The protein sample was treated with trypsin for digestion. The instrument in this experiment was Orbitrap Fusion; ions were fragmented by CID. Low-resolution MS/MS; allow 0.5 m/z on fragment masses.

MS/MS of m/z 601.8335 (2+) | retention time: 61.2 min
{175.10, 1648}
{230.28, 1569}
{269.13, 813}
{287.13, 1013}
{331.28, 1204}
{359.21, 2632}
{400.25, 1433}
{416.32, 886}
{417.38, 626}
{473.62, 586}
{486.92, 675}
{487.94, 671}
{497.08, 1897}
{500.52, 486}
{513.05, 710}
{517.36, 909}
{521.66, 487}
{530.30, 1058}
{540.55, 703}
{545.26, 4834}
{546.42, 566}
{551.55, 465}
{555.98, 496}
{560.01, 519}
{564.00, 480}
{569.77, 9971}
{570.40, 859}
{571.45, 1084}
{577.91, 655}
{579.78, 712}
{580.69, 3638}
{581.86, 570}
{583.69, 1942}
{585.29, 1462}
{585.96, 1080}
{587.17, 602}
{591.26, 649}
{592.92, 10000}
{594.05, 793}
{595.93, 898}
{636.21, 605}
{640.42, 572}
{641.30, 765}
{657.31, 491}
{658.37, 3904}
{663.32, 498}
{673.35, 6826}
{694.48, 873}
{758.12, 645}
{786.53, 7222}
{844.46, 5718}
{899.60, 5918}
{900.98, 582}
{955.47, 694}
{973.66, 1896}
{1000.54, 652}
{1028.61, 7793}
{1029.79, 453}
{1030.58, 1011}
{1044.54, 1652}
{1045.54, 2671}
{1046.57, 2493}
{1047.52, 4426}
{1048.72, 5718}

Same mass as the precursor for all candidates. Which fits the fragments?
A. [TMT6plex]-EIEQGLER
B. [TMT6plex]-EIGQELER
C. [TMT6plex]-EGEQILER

Choose C, [TMT6plex]-EGEQILER.

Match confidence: high, 99%
Peak annotations:
mz,ion
175.10,y1
287.13,y2-NH3
331.28,a1
359.21,b1
400.25,y3-NH3
416.32,b2
517.36,a3
530.30,y4
545.26,b3
546.42,b3 M+1
592.92,precursor-H2O^2
640.42,y5-H2O
641.30,y5-NH3
658.37,y5
673.35,b4
786.53,b5
844.46,y7
899.60,b6
1000.54,a7
1028.61,b7
1029.79,b7 M+1